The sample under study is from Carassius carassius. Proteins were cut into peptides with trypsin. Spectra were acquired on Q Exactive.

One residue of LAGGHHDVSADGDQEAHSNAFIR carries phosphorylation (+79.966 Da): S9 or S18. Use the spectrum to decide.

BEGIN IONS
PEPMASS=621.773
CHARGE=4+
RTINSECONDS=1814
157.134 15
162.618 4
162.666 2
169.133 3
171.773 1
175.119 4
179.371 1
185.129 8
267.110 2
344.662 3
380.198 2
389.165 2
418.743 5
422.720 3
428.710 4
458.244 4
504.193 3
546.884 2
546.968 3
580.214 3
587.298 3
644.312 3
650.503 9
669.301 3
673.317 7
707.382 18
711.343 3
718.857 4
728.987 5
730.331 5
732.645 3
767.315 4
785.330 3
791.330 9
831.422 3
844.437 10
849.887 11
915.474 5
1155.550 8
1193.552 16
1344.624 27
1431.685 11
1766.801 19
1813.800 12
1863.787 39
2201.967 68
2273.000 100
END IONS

There is a fit between y6 at 707.382, y7 at 844.437 and y12 at 1344.624 and S9, and none between y6 at 707.382, y7 at 844.437 and y12 at 1344.624 and S18. The answer is S9, corresponding to LAGGHHDVS(+79.97)ADGDQEAHSNAFIR.

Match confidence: 99%
Ion assignments: [(2273.000, "y22-H3PO4"), (2201.967, "y21-H3PO4"), (1344.624, "y12"), (707.382, "y6"), (157.134, "a2"), (1813.800, "y17-H3PO4"), (849.887, "y16-H3PO4^2+"), (844.437, "y7"), (185.129, "b2"), (1155.550, "y10-NH3"), (915.474, "y8"), (730.331, "y13^2+"), (767.315, "y21^3+"), (458.244, "y8^2+"), (175.119, "y1"), (428.710, "b9-H3PO4^2+"), (422.720, "y7^2+"), (344.662, "b7^2+"), (644.312, "y11^2+"), (389.165, "internal GGHH")]